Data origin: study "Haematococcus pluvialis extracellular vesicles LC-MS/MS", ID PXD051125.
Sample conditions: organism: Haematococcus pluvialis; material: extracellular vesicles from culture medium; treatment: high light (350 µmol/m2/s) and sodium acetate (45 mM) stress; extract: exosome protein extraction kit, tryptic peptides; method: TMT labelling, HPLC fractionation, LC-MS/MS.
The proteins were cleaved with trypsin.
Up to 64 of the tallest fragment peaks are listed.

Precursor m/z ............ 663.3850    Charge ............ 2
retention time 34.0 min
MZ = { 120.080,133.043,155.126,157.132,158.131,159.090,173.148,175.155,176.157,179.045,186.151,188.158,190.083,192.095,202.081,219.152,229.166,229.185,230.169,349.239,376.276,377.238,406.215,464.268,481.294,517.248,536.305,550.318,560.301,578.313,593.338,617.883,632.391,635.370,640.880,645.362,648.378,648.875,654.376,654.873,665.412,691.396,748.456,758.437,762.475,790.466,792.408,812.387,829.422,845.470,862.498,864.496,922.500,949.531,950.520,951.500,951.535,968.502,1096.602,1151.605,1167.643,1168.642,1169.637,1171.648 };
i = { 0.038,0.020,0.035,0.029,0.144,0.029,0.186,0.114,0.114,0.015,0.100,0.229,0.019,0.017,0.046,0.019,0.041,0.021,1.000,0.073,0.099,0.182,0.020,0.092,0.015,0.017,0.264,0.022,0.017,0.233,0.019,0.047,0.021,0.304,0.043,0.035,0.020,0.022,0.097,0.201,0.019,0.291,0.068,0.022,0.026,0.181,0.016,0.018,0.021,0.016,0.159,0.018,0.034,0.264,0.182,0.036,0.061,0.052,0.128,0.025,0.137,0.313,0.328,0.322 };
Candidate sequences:
  (+229.16)-FSNIVC(+57.02)K(+229.16): confident
Precursor mass error: -1.8 ppm; Cleavages seen: 6 of 6; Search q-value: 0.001; Observed mass: 1324.755 Da
Annotated peaks: [(120.080, "Imm-F"), (133.043, "Imm-C(cam)"), (230.169, "tag ion"), (349.239, "a1"), (376.276, "y1"), (377.238, "b1"), (464.268, "b2"), (536.305, "y2"), (550.318, "a3"), (560.301, "b3-H2O"), (578.313, "b3"), (635.370, "y3"), (654.376, "p-H2O 2+"), (654.873, "p-NH3 2+"), (691.396, "b4"), (748.456, "y4"), (762.475, "a5"), (790.466, "b5"), (845.470, "y5-NH3"), (862.498, "y5"), (949.531, "y6")]